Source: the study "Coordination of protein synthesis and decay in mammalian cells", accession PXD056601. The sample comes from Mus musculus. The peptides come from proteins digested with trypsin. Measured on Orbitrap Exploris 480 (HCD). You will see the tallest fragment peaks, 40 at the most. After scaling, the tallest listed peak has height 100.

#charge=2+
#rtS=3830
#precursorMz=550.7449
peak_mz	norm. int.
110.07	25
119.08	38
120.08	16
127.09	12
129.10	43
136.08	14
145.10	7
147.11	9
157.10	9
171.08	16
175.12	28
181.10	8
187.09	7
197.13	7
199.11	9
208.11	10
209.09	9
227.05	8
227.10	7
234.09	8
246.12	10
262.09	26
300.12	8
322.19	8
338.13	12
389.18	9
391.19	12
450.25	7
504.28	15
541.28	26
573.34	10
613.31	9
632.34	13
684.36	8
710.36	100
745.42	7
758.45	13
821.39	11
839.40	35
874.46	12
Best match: TC[+57.0215]EPYQFR
Confidence: high
Not ruled out: none in contention
PTMs: carbamidomethylation on C2; Molecular formula: C48H69N13O15S; Precursor error: -0.4 ppm; Explained intensity: 46%; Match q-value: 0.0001; Order taken from the database: T1-C2
Fragment ions: 120.08 (Imm-F); 136.08 (Imm-Y); 175.12 (y1); 199.11 (internal-EP-CO); 209.09 (internal-EP-H2O); 227.10 (internal-EP); 234.09 (a2); 262.09 (b2); 322.19 (y2); 389.18 (internal-PYQ); 450.25 (y3); 613.31 (y4); 710.36 (y5); 821.39 (y6-H2O); 839.40 (y6)
Likely interfering peptide: QPELQISER/2 at m/z 550.29, with 391.19 (y3); 504.28 (y4); 632.34 (y5); 745.42 (y6); 874.46 (y7)